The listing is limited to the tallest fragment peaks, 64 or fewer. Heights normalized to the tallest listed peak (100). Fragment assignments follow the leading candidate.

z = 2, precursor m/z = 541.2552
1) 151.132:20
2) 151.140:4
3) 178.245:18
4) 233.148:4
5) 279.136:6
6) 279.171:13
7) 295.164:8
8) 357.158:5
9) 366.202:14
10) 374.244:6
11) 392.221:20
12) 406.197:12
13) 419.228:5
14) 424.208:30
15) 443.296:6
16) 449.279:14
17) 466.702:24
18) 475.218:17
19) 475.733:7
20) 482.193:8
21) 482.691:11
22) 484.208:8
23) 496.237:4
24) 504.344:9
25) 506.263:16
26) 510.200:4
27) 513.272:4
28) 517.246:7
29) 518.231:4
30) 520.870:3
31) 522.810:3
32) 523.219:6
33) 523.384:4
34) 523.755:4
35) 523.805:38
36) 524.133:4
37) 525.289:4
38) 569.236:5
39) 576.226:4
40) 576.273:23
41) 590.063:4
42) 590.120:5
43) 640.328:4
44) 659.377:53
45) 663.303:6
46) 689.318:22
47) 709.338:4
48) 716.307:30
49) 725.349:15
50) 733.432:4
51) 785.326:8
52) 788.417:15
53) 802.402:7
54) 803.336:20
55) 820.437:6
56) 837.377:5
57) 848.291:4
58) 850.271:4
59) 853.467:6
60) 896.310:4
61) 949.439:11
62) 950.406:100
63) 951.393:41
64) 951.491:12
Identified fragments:
mz,ion
279.17,y2
357.16,b3
366.20,y3
513.27,y4
569.24,b5
716.31,b6
725.35,y6
785.33,b7-H2O
803.34,b7
950.41,b8
Call: MPQPDFSFL
Assignment confidence: almost certain
Alternatives: -
Molecular formula: C51H72N10O14S
Monoisotopic mass: 1080.4950 Da
Mass error: +0.8 ppm
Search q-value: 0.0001
Protein match: 5'-3' exoribonuclease 1 (XRN1, Q8IZH2)
Organism: Homo sapiens
Measured neutral mass: 1080.496 Da
Order taken from the database: M1-Q3, P4-D5
Likely also present: ILFEGVEYI/2 at m/z 541.79, with y2 295.16, b3 374.24, y3 424.21, b6 659.38, y6 709.34, b7 788.42

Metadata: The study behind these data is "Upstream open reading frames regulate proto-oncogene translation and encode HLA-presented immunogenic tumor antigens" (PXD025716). The biological source of the sample is Homo sapiens. Recorded for this sample: material: CD34-enriched hematopoietic progenitor cells from mobilized blood; clinical group: benign (no hematological malignancy); extract: HLA class I peptides (W6/32 immunoaffinity); method: nano-LC-MS/MS, Orbitrap Fusion Lumos, CID, positive. Enzyme field: none; sample not digested. The spectra were recorded with CID fragmentation.